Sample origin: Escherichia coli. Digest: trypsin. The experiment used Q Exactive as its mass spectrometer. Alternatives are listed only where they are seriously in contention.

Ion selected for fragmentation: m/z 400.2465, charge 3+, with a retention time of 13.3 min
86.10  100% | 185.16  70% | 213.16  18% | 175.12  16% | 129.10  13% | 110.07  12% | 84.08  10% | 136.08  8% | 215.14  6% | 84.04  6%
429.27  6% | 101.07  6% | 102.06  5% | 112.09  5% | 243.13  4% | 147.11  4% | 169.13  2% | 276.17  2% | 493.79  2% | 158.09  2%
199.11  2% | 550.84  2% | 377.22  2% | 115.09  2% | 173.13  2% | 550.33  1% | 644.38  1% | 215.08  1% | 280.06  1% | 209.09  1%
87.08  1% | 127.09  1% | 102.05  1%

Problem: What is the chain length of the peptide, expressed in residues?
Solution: 10 residues in total.

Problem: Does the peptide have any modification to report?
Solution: No, there is none to report.

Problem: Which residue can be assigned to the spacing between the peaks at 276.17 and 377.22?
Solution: Observed difference: 101.05. Matching residue: threonine (T). Residue mass: 101.05.

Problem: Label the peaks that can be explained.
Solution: y1 (175.12) | y2 (276.17) | y3 (377.22) | y7^2+ (429.27) | y8^2+ (493.79) | y9^2+ (550.33) | b2 (213.16) | y1-NH3 (158.09) | y5-NH3 (644.38) | a2 (185.16) | int. IE-CO (215.14) | int. IE (243.13) | Imm-E-H2O (84.04) | Imm-K-NH3 (84.08) | Imm-L/I (86.10) | Imm-E (102.06) | Imm-R-NH3 (112.09) | y9^2+ 13C (550.84)

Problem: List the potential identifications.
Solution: {"VIEPVKRTTR": "99%"}

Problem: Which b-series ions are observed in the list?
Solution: b2.

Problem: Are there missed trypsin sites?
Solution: Uncut after K6 and R7; total 2.

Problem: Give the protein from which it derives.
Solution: Tryptophanase (tnaA, Q8XB34), residues 15 to 24.

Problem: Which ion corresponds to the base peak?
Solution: m/z: 86.10 | Ion: Imm-L/I | Description: the immonium ion of leucine or isoleucine